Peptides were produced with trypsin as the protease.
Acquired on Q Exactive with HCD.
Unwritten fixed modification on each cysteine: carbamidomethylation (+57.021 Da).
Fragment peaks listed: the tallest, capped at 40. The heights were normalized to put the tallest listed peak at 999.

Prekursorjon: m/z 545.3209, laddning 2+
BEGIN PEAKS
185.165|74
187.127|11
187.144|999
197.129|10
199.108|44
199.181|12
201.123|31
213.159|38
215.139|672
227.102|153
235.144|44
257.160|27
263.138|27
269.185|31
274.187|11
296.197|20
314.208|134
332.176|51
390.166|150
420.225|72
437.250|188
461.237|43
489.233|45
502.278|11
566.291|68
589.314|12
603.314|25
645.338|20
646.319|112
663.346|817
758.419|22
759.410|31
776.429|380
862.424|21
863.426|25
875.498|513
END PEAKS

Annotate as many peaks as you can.
187.144,a2+
663.346,y5+
215.139,b2+
875.498,y7+
776.429,y6+
437.250,y3+
227.102,internal-PE
390.166,internal-PEY
314.208,b3+
646.319,y5-NH3+
185.165,internal-LV-CO
420.225,y3-NH3+
566.291,y4+
332.176,y5++
489.233,internal-PEYV
235.144,internal-YV-CO
199.108,internal-PE-CO
213.159,internal-LV
759.410,y6-NH3+
257.160,y2-NH3+
263.138,internal-YV
758.419,y6-H2O+
296.197,b3-H2O+
645.338,y5-H2O+
274.187,y2+
197.129,b2-H2O+

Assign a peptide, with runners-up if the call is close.
TLVLPEYVR (almost certain)

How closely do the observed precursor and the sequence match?
+3.9 ppm, based on a calculated m/z of 545.3188.

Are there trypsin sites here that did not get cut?
No missed cleavages.

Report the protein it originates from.
Uncharacterized protein (LMXM_21_0883, E9AV69), residues 65 to 73.

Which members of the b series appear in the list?
b2 and b3.